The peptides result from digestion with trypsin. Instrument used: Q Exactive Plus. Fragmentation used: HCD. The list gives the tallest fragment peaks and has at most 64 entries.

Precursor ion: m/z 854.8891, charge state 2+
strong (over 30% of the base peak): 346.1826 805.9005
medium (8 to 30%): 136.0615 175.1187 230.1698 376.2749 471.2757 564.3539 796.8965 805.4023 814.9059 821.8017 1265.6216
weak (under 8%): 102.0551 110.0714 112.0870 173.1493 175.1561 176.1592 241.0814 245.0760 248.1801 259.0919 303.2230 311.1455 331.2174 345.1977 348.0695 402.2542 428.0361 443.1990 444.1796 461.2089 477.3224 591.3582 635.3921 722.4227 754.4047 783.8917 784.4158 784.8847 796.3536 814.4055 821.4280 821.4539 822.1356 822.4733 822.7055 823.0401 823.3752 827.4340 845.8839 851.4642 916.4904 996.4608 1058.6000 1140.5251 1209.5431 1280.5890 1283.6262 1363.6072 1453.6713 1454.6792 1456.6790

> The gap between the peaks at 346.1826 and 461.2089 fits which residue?
The residue mass of aspartate (D) is 115.0269, which matches the gap of 115.0263.

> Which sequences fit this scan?
* [+229.1629]-TAS[+79.9663]GSSITSFDGNR (confidence 0.98)

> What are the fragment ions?
  805.9005 prec-H3PO4++
  346.1826 y3
  230.1698 whole tag
  1265.6216 b11-H3PO4
  175.1187 y1
  471.2757 b3-H3PO4
  331.2174 b1
  461.2089 y4
  845.8839 prec-H2O++
  402.2542 b2
  1140.5251 y11
  443.1990 y4-H2O
  1280.5890 y13-H3PO4
  1209.5431 y12-H3PO4
  112.0870 immonium R-NH3
  444.1796 y4-NH3
  916.4904 b8-H3PO4
  796.3536 y7
  303.2230 a1
  1363.6072 b11

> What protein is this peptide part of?
Protein NDRG1a isoform X1 (ndrg1a, A0AC58HZ95), residues 327 to 340.

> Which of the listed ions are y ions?
y1, y3, y4, y7 and y11.

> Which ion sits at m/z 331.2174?
Ion: b1. m/z: 331.2174. Corresponds to the first residue (T), charge 1+.

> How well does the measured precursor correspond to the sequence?
Error in ppm: -1.8 (calculated m/z 854.8907).